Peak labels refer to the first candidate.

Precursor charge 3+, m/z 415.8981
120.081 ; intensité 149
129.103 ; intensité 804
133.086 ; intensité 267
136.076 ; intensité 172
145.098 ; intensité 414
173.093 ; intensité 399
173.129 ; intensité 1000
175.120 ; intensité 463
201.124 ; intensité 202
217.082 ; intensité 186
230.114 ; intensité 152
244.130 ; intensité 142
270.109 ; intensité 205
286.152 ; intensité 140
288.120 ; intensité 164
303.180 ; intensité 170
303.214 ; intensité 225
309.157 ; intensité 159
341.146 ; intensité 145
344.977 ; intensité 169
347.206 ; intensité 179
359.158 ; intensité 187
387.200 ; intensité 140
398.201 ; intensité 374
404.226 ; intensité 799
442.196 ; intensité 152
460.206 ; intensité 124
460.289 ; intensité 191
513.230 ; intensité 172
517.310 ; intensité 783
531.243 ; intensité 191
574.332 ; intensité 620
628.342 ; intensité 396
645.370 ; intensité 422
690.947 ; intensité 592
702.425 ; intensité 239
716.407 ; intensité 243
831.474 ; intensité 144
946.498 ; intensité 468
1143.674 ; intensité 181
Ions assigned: 173.129: a(2), 175.120: y(1), 201.124: b(2), 347.206: y(3), 460.289: y(4), 574.332: y(5), 702.425: y(6), 831.474: y(7), 946.498: y(8)
First choice: TVVDEKNLTAR (very strong, 99%)
Molecular formula: C52H92N16O19; Mass error: +0.0 ppm; Intensity explained: 28%; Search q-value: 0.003; Protein: Caspase-5 (CASP5, P51878); Residues: 229-239; Organism: Homo sapiens; Order not fixed by the main ion series: T1-V2, T9-A10

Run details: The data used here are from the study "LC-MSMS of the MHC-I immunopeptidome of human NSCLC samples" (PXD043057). The sample was sourced from Homo sapiens. Proteogenomic study of the MHC class I immunopeptidome of primary non-small cell lung cancer tumors, using sample-specific RNA-seq databases to identify MHC I-associated peptides and classify them as mutated or unmutated tumor antigens. All runs are tumor samples from individual patients, some injected twice, with no treatment or control groups. Sample conditions: material: lung tumor tissue; clinical group: non-small cell lung carcinoma; extract: MHC class I immunoprecipitation (W6/32), eluted peptides. Note that the peptides were measured with no protease digestion. The instrument in this experiment was orbitrap.